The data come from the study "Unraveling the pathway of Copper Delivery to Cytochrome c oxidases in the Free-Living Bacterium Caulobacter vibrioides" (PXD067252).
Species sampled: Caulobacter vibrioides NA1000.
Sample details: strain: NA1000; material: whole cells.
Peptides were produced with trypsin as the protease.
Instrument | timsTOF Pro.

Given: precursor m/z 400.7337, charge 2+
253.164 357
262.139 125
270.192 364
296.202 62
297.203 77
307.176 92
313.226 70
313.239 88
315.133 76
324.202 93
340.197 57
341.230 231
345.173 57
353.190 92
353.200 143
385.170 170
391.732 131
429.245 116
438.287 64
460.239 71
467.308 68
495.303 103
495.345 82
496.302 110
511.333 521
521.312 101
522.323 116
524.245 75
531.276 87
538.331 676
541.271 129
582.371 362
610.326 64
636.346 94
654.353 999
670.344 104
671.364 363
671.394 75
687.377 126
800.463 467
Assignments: 654.35 -> b6, 800.46 -> precursor, 270.19 -> b2, 253.16 -> b2-NH3, 341.23 -> b3, 385.17 -> internal APTD, 391.73 -> precursor-H2O++, 687.38 -> y6, 262.14 -> y2, 670.34 -> y6-NH3, 636.35 -> b6-H2O, 324.20 -> b3-NH3, 531.28 -> y5, 460.24 -> y4, 345.17 -> y3-H2O
Interpretation: LRAPTDK 99%
Modified residues: none; Chemical formula: C34H61N11O11; Monoisotopic mass: 799.4552 Da; Share of listed intensity explained: 48%; Cleavages seen: 5 of 6; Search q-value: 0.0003; Protein: Tetratricopeptide repeat family protein (CCNA_01479, A0A0H3C7F9); Observed mass: 799.453 Da; Order taken from the database: P4-T5